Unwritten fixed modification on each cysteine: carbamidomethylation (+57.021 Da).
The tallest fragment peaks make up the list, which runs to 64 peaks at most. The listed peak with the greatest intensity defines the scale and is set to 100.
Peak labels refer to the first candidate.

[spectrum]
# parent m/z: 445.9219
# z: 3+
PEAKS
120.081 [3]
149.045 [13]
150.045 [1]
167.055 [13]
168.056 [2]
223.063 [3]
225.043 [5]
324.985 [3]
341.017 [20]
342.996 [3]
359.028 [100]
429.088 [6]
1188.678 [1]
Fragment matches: 1188.678 y11 | 120.081 F immonium
Proposed sequence: FTGRPLAFSALR
ID confidence: tentative
Precursor neutral mass: 1334.744 Da

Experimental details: Peptides were generated by digestion with trypsin. Which instrument? Orbitrap Fusion. These are deconvoluted peaks, so an ion of higher charge, the precursor included, can appear at its 1+ m/z.